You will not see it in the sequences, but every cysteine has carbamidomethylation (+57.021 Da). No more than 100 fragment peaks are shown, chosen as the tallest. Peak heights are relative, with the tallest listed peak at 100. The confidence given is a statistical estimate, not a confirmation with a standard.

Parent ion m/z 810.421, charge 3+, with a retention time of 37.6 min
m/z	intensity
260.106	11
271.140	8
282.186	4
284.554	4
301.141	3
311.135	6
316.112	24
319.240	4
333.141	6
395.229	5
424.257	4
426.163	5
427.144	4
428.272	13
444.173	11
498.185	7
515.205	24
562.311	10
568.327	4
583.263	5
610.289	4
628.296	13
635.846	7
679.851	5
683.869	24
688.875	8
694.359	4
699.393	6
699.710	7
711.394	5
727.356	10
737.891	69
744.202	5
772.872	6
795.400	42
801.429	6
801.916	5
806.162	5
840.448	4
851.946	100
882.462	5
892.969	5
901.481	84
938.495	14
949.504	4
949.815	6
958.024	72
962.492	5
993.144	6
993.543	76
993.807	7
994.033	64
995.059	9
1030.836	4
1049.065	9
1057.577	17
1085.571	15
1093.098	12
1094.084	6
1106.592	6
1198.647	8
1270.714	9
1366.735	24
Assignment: DEAQALVLDGFFPLTTPADRPR (prob. 99%)
Modified residues: none; Chemical formula: C109H169N29O34; Explained intensity: 68%; Bond coverage: 12 of 21; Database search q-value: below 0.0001; Order taken from the database: D1-E2, G10-F11, P13-T16, P17-D19, R20-R22
Identified fragments: AQA internal = 271.140, b3+ = 316.112, b4-H2O+ = 426.163, b4-NH3+ = 427.144, y3+ = 428.272, b4+ = 444.173, b5-NH3+ = 498.185, b5+ = 515.205, y10++ = 562.311, b6-H2O+ = 610.289, b6+ = 628.296, y11++ = 635.846, y6-NH3+ = 694.359, y6+ = 711.394, b7+ = 727.356, y13++ = 737.891, y14++ = 795.400, b8+ = 840.448, y15++ = 851.946, y16-NH3++ = 892.969, y16++ = 901.481, y17-NH3++ = 949.504, y17++ = 958.024, y18++ = 993.543, y19-NH3++ = 1049.065, y19++ = 1057.577, y20++ = 1093.098, y10-NH3+ = 1106.592, y11+ = 1270.714

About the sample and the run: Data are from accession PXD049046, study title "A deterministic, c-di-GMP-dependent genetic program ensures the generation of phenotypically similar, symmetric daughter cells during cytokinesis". Material from Myxococcus xanthus was analysed. The sample was digested using trypsin. The peptide ions were fragmented by HCD; the mass spectrometer was Orbitrap Exploris 480.